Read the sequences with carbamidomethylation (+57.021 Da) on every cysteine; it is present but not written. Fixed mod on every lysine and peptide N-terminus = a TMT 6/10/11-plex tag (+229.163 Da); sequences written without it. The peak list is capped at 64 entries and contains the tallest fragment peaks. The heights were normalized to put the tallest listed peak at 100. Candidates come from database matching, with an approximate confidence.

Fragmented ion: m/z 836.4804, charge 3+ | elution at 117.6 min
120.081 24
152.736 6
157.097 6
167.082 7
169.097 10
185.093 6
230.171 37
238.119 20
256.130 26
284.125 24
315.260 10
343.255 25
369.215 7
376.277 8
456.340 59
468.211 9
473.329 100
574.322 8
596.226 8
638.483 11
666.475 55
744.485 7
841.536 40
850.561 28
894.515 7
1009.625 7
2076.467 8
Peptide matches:
#1 ILPLPSPADFMSPAPSALPK (90%)
Molecular formula: C112[13C]8H193N23[15N]2O30S | Calculated monoisotopic mass: 2506.4275 Da | Precursor mass error: -3.2 ppm | Matched intensity: 94% | Protein match: Enhancer of mRNA-decapping protein 4 (edc4, Q1LUT1) | Species: Danio rerio | Observed mass: 2506.419 Da | Order taken from the database: P3-L4, P5-S6, P7-S12, P13-A14, S16-L18
Interpreted peaks: y1 376.277, y2 473.329, y5 744.485, y6 841.536, y8 1009.625, b1 343.255, b2 456.340, b4 666.475, b6 850.561, a1 315.260, a4 638.483, int. PS-CO 157.097, int. PS-H2O 167.082, int. PA 169.097, int. PS 185.093, int. SPA-H2O 238.119, int. SPA 256.130, int. PAD 284.125, int. PSAL 369.215, int. PSPAD 468.211, imm(F) 120.081, tag ion 230.171

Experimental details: The sample was taken from Danio rerio. Conditions of this sample: material: testis; time: 21 days exposure. Proteolytic enzyme: trypsin. Note that the instrument was Q Exactive.